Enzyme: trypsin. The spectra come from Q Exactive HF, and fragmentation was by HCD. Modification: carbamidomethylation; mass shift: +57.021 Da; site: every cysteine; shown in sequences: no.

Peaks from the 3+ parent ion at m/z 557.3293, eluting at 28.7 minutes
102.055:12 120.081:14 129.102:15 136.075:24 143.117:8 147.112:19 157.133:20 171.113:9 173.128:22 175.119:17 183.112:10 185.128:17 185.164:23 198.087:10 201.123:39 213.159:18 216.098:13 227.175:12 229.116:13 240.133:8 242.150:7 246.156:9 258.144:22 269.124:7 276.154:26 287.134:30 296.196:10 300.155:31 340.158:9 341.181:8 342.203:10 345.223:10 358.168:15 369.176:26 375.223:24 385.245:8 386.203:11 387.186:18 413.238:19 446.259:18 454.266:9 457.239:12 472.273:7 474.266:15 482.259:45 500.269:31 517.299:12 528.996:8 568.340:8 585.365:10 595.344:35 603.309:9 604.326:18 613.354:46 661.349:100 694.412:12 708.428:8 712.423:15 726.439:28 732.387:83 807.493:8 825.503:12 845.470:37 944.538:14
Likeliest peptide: ISLADLIVLAGSAAVEK
Probability correct: 99%
Could also be: none in contention
Mods: none; Chemical formula: C75H132N18O24; Theoretical neutral mass: 1668.9662 Da; Error: -0.1 ppm; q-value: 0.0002
Peaks accounted for: 102.055 E immonium, 129.102 y1-H2O, 143.117 int. AV-CO, 147.112 y1, 157.133 int. LA-CO, 171.113 int. AV, 173.128 a2, 183.112 b2-H2O, 185.128 int. LA, 185.164 int. IV-CO, 198.087 int. AGS-H2O, 201.123 b2, 213.159 int. IV, 216.098 int. AGS, 227.175 int. LI, 229.116 int. DL, 242.150 int. LAG, 258.144 y2-H2O, 276.154 y2, 287.134 int. AGSA, 296.196 b3-H2O, 300.155 int. LAD, 342.203 int. DLI, 375.223 y3, 385.245 b4, 387.186 int. SLAD, 413.238 int. LADL, 446.259 y4, 472.273 a5, 482.259 b5-H2O, 500.269 b5, 517.299 y5, 595.344 b6-H2O, 604.326 y6, 613.354 b6, 661.349 y7, 708.428 b7-H2O, 726.439 b7, 732.387 y8, 807.493 b8-H2O, 825.503 b8, 845.470 y9, 944.538 y10